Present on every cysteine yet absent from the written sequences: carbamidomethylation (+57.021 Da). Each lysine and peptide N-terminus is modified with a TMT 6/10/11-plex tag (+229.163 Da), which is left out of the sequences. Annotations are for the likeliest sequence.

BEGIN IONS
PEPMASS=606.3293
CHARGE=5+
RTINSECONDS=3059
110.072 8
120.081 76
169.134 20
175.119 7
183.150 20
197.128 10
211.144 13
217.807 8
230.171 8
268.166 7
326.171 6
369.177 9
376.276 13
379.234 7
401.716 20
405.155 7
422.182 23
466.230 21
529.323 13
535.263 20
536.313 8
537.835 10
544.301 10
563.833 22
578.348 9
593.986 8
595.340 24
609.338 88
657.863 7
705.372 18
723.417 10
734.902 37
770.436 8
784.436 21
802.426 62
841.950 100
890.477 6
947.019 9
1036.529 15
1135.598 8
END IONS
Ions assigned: {"Imm-F": 120.081, "internal PV-CO": 169.134, "y1": 175.119, "internal LP-CO": 183.150, "internal PV": 197.128, "internal LP": 211.144, "intact tag": 230.171, "internal LPG": 268.166, "internal DPI": 326.171, "internal PGVD": 369.177, "y7 2+": 401.716, "y3-NH3": 405.155, "y3": 422.182, "internal PPGVD": 466.230, "b8 2+": 529.323, "y4": 535.263, "b9 2+": 609.338, "b10 2+": 657.863, "y6": 705.372, "b12 2+": 734.902, "b13 2+": 784.436, "y7": 802.426, "b14 2+": 841.950, "b15 2+": 890.477, "b16 2+": 947.019, "y9": 1036.529, "y10": 1135.598}
First choice: FASVRLPGCPPGVDPIVSFPVALSCR (0.99)
Chemical formula: C134[13C]4H220N35[15N]O36S2
Monoisotopic mass: 3026.6037 Da
Matched intensity: 82%
Bonds covered: 14 of 25

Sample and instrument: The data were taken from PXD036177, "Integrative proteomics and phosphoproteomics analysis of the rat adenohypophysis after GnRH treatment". Organism: Rattus norvegicus. Recorded for this sample: material: adenohypophysis; multiplexed conditions: negative control and GnRH (gonadorelin) treated. Proteolytic enzyme: trypsin. Spectra were acquired by HCD fragmentation; the instrument was Q Exactive HF.